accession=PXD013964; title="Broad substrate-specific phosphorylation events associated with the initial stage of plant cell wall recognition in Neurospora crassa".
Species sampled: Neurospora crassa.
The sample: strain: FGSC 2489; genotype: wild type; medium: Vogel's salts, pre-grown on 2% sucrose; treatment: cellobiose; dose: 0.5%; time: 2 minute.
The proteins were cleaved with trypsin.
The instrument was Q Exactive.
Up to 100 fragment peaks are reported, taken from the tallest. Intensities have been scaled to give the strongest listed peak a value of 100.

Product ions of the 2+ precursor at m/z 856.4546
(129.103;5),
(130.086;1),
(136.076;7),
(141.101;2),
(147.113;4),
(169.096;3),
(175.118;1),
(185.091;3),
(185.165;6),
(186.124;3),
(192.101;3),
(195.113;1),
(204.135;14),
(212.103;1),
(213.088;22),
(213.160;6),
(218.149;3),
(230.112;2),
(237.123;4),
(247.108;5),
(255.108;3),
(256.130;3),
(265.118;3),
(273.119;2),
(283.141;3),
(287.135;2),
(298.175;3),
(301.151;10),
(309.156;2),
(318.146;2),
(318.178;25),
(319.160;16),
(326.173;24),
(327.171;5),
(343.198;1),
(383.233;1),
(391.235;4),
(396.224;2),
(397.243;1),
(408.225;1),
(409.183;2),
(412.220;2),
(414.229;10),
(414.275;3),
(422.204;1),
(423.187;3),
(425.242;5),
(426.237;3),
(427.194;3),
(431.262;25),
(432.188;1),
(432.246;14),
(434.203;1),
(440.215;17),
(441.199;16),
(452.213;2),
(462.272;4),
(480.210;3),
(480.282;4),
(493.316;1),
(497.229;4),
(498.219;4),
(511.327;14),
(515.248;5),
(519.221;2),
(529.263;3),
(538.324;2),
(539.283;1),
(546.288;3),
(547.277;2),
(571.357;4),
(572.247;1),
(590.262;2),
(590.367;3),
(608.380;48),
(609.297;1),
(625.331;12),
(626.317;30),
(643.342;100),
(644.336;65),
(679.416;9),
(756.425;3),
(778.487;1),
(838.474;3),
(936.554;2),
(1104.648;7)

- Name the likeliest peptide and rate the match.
    YTAGGSAPASAVAPPPVAK [secure, 99%]

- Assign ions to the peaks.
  {"147.113": "y1", "218.149": "y2", "414.275": "y4", "511.327": "y5", "608.380": "y6", "679.416": "y7", "778.487": "y8", "936.554": "y10", "1104.648": "y12", "265.118": "b2", "129.103": "y1-H2O", "130.086": "y1-NH3", "397.243": "y4-NH3", "247.108": "b2-H2O", "318.146": "b3-H2O", "432.188": "b5-H2O", "519.221": "b6-H2O", "590.262": "b7-H2O", "237.123": "a2", "136.076": "Imm-Y"}

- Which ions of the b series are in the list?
  b2.